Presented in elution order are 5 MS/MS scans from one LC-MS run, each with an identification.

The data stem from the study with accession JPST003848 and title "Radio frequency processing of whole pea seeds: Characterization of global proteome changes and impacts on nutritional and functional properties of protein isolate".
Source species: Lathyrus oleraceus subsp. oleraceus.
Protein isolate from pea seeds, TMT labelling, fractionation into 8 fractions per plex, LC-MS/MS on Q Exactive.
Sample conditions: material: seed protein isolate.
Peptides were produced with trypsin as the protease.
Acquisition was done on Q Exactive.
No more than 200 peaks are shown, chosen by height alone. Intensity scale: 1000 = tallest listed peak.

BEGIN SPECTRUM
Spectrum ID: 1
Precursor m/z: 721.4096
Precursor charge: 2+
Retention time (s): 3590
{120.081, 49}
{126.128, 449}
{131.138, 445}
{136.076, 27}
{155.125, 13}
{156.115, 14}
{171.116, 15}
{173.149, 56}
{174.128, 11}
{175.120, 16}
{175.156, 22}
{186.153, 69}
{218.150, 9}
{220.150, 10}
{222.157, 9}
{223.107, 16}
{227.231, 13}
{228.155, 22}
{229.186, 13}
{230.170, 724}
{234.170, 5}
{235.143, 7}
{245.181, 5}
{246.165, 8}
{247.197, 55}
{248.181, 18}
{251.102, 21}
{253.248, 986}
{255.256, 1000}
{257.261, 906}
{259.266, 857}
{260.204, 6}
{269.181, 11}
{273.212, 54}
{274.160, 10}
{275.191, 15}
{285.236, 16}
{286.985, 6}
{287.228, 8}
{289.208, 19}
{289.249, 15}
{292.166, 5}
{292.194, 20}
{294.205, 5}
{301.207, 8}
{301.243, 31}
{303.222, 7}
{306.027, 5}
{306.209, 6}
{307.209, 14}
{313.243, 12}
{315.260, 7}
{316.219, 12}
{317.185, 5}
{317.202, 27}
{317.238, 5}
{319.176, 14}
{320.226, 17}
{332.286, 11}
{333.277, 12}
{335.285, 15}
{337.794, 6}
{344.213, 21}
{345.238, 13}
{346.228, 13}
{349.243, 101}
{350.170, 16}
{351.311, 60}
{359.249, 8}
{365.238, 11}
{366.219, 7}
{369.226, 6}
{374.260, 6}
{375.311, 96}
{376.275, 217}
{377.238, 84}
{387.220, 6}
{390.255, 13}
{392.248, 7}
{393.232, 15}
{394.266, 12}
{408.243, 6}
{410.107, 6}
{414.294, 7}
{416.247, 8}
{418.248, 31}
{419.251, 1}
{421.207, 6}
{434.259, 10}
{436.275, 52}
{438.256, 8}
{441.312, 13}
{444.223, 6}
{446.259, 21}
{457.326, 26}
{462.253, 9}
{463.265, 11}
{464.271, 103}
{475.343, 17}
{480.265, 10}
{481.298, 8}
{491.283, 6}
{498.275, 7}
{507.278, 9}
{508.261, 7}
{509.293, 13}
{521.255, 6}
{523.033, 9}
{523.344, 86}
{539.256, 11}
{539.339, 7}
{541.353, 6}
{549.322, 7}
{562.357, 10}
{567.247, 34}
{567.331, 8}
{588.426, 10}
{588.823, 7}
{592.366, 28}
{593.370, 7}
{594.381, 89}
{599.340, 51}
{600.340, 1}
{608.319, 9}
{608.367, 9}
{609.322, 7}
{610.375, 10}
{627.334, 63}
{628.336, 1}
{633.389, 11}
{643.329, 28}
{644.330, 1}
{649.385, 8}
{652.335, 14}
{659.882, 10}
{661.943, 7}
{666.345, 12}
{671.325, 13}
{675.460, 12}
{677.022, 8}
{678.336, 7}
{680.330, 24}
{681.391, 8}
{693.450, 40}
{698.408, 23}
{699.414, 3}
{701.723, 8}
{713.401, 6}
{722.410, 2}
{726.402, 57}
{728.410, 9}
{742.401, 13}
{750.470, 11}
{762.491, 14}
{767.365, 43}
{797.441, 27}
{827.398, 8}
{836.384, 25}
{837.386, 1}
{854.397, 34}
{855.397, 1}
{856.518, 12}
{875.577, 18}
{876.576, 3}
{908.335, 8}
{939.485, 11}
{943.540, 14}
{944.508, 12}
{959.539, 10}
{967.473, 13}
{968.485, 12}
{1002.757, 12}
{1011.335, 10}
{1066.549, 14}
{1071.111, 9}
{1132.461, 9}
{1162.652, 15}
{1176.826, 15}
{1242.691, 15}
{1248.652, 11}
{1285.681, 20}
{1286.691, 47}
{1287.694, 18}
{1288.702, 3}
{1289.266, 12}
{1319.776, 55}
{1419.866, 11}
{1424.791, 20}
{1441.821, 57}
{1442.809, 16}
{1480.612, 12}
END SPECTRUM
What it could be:
- [+229.1629]-STC[+45.9877]LSSLVK[+229.1629] [fairly confident, 90%]
Ion assignments: reporter 126.128, reporter 131.138, cleaved tag 230.170, a1 289.208, b1 317.202, y1-NH3 359.249, y1 376.275, a2 390.255, b2 418.248, b2 isotope 419.251, y2 475.343, a3 539.256, b3 567.247, y3 588.426, a4 652.335, y4 675.460, b4 680.330, y5 762.491, b5 767.365, b6-H2O 836.384, b6-H2O isotope 837.386, b6 854.397, b6 isotope 855.397, y6 875.577, y6 isotope 876.576, a7 939.485, b7 967.473, b7 isotope 968.485, b8 1066.549, precursor 1441.821

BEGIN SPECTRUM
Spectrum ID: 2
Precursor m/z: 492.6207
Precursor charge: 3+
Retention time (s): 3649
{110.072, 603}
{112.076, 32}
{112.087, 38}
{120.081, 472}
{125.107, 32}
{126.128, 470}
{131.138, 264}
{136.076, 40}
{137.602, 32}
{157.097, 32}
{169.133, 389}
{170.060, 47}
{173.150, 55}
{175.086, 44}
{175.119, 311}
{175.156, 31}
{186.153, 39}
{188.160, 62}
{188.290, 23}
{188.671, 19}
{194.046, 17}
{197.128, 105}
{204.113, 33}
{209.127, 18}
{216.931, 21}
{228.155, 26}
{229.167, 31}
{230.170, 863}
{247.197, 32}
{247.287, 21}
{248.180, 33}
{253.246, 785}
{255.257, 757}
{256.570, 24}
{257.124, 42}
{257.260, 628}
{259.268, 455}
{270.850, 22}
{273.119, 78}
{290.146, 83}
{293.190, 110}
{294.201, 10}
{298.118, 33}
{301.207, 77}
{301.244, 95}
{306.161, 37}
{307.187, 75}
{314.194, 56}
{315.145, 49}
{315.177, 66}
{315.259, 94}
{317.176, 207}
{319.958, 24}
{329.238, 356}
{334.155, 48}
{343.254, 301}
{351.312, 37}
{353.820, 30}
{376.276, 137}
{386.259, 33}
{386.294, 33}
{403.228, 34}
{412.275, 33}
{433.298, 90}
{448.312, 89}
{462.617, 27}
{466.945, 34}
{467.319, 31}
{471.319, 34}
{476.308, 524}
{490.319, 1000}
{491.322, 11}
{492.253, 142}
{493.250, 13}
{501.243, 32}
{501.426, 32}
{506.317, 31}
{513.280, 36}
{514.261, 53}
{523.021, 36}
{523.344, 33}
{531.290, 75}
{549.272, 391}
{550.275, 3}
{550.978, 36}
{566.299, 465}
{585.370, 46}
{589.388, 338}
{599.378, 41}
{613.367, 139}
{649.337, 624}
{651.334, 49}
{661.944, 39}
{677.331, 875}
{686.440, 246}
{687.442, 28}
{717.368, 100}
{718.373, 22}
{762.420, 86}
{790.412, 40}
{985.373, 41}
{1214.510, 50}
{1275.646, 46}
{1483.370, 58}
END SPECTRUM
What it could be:
- [+229.1629]-LC[+45.9877]GQIPVGGK[+229.1629] [fairly confident, 90%]
Protein match: Leucine-rich repeat-containing N-terminal plant-type domain-containing protein (KIW84_031780, A0A9D4XRJ8)
Ion assignments: reporter 126.128, reporter 131.138, cleaved tag 230.170, a1 315.259, b1 343.254, y1 376.276, y2 433.298, y3 490.319, y3 isotope 491.322, b3 549.272, b3 isotope 550.275, y4 589.388, a4 649.337, b4 677.331, y5 686.440, y5 isotope 687.442, a5 762.420, b5 790.412

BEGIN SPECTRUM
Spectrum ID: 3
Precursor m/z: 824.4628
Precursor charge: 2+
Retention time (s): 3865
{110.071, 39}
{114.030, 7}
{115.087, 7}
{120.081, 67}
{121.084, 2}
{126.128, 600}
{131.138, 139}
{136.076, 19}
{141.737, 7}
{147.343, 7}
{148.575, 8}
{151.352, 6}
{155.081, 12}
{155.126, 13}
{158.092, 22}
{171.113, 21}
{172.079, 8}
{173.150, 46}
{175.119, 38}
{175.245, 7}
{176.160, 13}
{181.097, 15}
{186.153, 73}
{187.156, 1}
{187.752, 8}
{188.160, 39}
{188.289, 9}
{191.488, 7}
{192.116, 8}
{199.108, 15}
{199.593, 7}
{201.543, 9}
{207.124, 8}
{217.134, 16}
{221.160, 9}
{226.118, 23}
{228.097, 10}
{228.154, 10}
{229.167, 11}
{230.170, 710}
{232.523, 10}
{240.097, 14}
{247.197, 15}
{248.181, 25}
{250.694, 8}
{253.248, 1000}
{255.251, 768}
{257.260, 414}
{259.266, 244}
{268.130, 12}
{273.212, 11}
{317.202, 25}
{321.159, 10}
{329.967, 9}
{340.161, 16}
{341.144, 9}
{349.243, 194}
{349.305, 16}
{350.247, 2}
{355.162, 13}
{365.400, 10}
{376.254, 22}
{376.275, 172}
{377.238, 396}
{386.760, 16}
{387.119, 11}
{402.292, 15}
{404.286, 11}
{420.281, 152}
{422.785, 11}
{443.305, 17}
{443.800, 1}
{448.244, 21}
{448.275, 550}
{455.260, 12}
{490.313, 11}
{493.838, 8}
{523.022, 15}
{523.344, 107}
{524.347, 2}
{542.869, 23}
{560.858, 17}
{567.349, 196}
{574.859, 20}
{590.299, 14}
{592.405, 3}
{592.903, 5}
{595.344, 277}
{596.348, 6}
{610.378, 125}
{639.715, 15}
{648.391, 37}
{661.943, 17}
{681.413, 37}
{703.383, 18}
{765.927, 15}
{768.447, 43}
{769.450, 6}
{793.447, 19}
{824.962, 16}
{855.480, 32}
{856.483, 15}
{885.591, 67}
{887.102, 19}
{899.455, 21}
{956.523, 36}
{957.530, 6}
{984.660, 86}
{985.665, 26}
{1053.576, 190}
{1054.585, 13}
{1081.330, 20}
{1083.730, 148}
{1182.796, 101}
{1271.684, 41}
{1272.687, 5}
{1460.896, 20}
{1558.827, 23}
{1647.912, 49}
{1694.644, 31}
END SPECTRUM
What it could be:
- (tmt)-FAFPTSSASFK(tmt) [confident, 99%]
Formula: C73[13C]8H120N14[15N]2O20
Error: +2.2 ppm
Protein match: DUF7733 domain-containing protein (KIW84_051905, A0A9D4WNB4)
Ion assignments: imm. F 120.081, imm. F isotope 121.084, reporter 126.128, reporter 131.138, cleaved tag 230.170, a1 349.243, a1 isotope 350.247, y1 376.275, b1 377.238, a2 420.281, b2 448.275, y2 523.344, y2 isotope 524.347, a3 567.349, b3 595.344, b3 isotope 596.348, y3 610.378, y4 681.413, y5 768.447, y5 isotope 769.450, b5 793.447, y6 855.480, y6 isotope 856.483, y7 956.523, y7 isotope 957.530, y8 1053.576, y8 isotope 1054.585, y10 1271.684, y10 isotope 1272.687, precursor 1647.912

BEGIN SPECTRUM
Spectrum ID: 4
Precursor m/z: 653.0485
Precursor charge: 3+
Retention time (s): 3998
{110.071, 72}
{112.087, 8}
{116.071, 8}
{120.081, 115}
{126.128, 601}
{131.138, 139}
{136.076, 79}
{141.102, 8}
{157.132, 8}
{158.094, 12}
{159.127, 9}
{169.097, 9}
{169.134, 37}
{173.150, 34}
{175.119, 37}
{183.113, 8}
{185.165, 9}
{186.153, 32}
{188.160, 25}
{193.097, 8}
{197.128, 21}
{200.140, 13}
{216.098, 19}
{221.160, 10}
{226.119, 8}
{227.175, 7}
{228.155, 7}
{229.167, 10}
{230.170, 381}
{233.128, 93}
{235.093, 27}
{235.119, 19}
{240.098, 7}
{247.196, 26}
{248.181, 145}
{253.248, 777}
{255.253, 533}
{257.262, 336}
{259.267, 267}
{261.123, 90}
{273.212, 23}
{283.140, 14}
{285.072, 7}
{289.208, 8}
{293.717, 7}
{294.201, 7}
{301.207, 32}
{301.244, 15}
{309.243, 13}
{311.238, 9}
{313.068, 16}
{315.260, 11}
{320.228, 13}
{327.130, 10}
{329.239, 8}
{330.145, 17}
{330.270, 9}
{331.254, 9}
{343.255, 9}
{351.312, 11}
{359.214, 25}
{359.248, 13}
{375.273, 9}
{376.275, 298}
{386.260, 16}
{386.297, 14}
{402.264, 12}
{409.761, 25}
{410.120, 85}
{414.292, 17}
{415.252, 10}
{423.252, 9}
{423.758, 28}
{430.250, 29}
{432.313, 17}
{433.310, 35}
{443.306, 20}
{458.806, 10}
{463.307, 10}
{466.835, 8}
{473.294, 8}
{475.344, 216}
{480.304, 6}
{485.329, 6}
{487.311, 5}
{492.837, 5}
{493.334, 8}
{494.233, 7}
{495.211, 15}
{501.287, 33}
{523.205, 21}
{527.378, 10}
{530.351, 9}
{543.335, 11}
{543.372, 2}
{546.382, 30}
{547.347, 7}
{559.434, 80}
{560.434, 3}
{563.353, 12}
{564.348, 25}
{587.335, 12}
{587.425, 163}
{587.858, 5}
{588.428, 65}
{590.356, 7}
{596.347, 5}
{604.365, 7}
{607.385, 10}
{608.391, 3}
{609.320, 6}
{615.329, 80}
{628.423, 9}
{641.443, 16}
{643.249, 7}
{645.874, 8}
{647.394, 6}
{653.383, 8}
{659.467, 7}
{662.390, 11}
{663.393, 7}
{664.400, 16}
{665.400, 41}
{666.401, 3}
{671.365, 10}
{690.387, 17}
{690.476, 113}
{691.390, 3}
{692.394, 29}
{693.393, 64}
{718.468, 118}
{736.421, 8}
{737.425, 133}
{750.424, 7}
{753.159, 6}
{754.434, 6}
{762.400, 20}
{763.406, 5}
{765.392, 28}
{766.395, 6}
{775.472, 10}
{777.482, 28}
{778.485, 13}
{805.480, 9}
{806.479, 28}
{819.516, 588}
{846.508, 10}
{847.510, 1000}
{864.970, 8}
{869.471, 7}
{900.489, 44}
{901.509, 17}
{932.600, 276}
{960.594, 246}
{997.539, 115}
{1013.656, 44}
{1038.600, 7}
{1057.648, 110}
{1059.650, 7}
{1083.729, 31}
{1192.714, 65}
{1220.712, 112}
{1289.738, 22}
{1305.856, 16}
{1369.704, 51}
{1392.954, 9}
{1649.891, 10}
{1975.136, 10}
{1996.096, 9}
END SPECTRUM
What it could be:
- [+229.1629]-K[+229.1629]MEIPYC[+45.9877]IVK[+229.1629] [fairly confident, 90%]
Ion assignments: reporter 126.128, reporter 131.138, imm. Y 136.076, cleaved tag 230.170, PY-CO internal 233.128, PY internal 261.123, YC[+45.9877]-CO internal 285.072, YC[+45.9877] internal 313.068, y1-NH3 359.248, y1 376.275, PYC[+45.9877] internal 410.120, b3-H2O++ 415.252, y2 475.344, IPYC[+45.9877] internal 523.205, a1 559.434, a1 isotope 560.434, b1 587.425, b1 isotope 588.428, a2 690.476, b2 718.468, y4 737.425, a3 819.516, b3 847.510, y5 900.489, a4 932.600, b4 960.594, y6 997.539, b5 1057.648, a6 1192.714, b6 1220.712, b7 1369.704

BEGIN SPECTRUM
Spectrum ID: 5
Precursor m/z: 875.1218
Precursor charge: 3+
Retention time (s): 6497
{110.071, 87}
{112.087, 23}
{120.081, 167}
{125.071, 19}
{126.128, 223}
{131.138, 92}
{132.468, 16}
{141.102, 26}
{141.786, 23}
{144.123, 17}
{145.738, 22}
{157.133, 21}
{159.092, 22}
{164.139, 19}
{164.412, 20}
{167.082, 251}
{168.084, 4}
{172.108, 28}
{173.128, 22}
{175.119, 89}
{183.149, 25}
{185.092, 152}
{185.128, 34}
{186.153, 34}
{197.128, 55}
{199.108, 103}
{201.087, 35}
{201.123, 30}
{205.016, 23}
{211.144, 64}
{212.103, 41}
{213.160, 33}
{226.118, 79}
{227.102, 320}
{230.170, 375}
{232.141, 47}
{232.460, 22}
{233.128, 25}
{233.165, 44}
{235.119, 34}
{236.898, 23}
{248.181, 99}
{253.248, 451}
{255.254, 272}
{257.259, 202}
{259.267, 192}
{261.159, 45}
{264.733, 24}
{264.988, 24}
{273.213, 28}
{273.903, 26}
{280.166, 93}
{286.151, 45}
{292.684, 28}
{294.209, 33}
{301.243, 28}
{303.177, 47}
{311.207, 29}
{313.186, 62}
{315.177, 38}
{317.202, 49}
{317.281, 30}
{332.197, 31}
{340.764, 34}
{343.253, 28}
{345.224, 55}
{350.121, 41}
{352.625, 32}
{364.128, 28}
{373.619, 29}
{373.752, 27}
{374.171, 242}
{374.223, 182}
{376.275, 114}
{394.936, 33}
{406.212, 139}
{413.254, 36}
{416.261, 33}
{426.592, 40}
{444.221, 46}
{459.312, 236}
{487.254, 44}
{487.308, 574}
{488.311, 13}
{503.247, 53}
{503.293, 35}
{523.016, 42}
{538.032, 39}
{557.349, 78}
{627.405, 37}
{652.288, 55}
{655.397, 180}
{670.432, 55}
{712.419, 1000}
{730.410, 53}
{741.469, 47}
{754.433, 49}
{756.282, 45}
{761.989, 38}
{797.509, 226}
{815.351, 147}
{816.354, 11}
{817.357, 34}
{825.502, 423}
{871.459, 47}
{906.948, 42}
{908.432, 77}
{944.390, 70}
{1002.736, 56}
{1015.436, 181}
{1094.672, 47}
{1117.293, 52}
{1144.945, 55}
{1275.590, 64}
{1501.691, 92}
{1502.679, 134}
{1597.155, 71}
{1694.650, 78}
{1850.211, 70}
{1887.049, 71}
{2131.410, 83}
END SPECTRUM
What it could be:
- [+229.1629]-SGLPAGIPSLPEFLAEYC[+45.9877]SLAGR [fairly confident, 90%]
Protein match: Acyl-CoA dehydrogenase ibr3 (KIW84_014321, A0A9D5BMW5)
Ion assignments: imm. R-NH3 112.087, imm. F 120.081, reporter 126.128, reporter 131.138, y1 175.119, PAG internal 226.118, cleaved tag 230.170, y2 232.141, y3-NH3 286.151, y3 303.177, b1 317.202, FLA internal 332.197, C[+45.9877]SL internal 350.121, PEF internal 374.171, b2 374.223, y4 416.261, a3 459.312, LPEF internal 487.254, b3 487.308, b3 isotope 488.311, y5 503.293, a5 627.405, y6 652.288, b5 655.397, b6 712.419, a7 797.509, y7 815.351, y7 isotope 816.354, b7 825.502, y8 944.390, y9 1015.436, y11 1275.590, y13 1501.691